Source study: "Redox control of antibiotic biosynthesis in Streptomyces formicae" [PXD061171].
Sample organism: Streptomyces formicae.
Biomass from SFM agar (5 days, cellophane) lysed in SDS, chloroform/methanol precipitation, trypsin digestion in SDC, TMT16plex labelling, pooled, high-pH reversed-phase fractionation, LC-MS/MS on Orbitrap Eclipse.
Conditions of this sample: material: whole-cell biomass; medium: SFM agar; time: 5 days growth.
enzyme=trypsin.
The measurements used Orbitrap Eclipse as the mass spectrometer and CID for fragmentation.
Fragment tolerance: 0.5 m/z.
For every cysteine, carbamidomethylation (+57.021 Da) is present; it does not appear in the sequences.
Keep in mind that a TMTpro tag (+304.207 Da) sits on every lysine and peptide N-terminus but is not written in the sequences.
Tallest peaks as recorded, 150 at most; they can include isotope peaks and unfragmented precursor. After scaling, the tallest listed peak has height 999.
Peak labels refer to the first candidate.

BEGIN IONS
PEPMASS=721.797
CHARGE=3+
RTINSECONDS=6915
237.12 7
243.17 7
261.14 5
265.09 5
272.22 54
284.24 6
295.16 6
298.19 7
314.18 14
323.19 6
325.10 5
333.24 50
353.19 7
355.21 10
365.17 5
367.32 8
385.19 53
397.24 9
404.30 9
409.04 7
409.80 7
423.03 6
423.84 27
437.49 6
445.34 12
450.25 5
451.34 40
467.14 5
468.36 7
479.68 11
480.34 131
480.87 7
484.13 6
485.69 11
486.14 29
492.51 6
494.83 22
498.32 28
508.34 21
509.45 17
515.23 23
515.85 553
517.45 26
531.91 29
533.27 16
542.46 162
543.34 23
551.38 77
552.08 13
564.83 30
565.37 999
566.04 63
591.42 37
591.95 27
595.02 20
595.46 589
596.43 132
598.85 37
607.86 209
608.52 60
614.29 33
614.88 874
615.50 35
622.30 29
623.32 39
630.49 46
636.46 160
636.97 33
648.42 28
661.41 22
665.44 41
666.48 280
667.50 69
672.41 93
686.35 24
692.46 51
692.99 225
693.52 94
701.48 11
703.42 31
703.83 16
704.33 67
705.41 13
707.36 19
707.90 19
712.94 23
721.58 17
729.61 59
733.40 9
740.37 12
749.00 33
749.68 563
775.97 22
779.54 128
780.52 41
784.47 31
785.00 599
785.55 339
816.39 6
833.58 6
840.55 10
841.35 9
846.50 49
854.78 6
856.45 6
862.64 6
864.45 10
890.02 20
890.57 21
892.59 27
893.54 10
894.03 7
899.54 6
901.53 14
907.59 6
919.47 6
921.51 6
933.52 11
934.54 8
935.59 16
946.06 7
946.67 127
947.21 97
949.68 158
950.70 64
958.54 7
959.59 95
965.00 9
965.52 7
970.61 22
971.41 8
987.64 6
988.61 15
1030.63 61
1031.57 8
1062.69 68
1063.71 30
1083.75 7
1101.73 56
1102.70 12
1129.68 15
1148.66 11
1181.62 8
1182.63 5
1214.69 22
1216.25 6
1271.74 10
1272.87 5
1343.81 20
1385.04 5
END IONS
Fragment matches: 272.22 (y2), 498.32 (y4), 595.46 (y5), 666.48 (y6), 779.54 (y7), 892.59 (y8), 949.68 (y9), 1062.69 (y10), 531.91 (y10++), 517.45 (b2), 630.49 (b3), 729.61 (b4), 1101.73 (b8), 607.86 (b9++), 636.46 (b10++), 692.99 (b11++), 749.68 (b12++), 785.00 (b13++), 946.67 (b16++), 480.34 (y4-H2O), 648.42 (y6-H2O), 970.61 (b7-H2O), 596.43 (y5 isotope), 667.50 (y6 isotope), 780.52 (y7 isotope), 893.54 (y8 isotope), 950.70 (y9 isotope), 971.41 (b7-H2O isotope), 1063.71 (y10 isotope), 1102.70 (b8 isotope)
Top candidate: VIIVN[+0.9840]GSLIGLIAPLLPR
Probability: 85%
Alternatives: something unlisted (confidence 15%)
Modifications: deamidation on N5
Calculated mass: 2162.3727 Da
Protein match: 3-methylmercaptopropionyl-CoA ligase (DmdB) (KY5_3951c, A0A291QB85)
Protein positions: 115-132
Protein's organism: Streptomyces formicae
Stretches of unproven order: V1-I2, N5-L8, P17-R18